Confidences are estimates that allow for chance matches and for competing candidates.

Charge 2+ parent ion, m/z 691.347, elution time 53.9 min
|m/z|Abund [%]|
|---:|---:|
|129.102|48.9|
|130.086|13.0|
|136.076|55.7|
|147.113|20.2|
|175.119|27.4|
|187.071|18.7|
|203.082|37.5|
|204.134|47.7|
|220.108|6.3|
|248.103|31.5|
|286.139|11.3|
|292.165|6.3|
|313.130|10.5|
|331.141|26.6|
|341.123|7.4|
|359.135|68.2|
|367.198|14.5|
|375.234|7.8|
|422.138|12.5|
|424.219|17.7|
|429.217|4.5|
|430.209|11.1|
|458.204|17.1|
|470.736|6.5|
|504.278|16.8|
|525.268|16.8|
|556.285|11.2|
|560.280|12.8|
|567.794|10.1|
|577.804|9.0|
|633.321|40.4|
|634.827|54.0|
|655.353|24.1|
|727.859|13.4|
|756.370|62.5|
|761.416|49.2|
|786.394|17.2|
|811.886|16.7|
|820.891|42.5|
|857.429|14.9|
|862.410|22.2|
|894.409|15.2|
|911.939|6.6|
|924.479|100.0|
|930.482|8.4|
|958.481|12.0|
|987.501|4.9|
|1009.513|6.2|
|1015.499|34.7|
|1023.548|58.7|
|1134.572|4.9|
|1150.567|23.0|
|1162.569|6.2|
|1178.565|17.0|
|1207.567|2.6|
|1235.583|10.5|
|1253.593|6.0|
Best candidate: RDNVAVMATGYGK - confident, 99%
Modified residues: none
Elemental formula: C58H96N18O19S
Explained intensity: 33%
Backbone bonds with an ion: 8 of 12
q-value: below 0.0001
Neutral mass: 1380.679 Da
Peak annotations:
y1-H2O 129.102
y1-NH3 130.086
imm. Y 136.076
y1 147.113
y2 204.134
y3 367.198
y4 424.219
b8++ 429.217
b9-H2O++ 470.736
y5 525.268
b5 556.285
b6 655.353
b7 786.394
b8 857.429
a9 930.482
b9 958.481
a10 987.501
b10 1015.499
a11 1150.567
b11 1178.565
b12 1235.583

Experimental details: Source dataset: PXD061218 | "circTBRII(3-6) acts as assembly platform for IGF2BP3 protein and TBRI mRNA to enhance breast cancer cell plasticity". Organism of origin: Homo sapiens. Sample details: strain: MDA-MB-231; material: cell lysate; extract: RNA pull-down with biotinylated antisense probe, on-bead tryptic digest. Cleaved with trypsin. Fragmentation: HCD; instrument: Orbitrap Exploris 480.